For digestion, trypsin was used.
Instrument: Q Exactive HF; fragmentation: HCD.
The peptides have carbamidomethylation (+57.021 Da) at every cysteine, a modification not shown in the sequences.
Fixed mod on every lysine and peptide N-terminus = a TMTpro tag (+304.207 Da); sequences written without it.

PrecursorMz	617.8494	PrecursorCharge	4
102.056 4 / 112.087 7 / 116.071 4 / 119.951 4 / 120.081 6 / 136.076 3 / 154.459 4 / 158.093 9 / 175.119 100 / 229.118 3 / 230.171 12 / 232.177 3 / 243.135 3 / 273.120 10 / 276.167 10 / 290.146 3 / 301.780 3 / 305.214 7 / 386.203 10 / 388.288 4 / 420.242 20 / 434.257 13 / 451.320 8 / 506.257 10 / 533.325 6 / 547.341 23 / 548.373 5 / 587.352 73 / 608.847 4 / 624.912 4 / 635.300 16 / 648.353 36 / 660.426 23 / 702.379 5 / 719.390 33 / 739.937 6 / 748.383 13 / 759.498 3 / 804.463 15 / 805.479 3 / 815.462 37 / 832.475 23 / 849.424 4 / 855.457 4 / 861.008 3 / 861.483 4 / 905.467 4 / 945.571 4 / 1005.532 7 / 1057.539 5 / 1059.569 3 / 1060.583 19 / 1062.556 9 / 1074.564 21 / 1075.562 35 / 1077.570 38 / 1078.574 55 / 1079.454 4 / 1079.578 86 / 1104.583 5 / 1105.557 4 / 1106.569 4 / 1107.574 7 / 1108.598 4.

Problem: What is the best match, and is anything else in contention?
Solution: ELLVGKDDELLETETR
Estimated probability: 0.99

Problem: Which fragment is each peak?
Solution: 102.056 [imm(E)], 112.087 [imm(R-NH3)], 158.093 [y1-NH3], 175.119 [y1], 276.167 [y2], 305.214 [cleaved tag], 434.257 [b1], 506.257 [y4], 547.341 [b2], 624.912 [b6++], 635.300 [y5], 660.426 [b3], 739.937 [b8++], 748.383 [y6], 759.498 [b4], 804.463 [b9++], 855.457 [y12++], 861.008 [b10++]

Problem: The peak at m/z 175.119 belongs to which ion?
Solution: The m/z 175.119 peak is y1, meaning the last residue (R), charge 1+.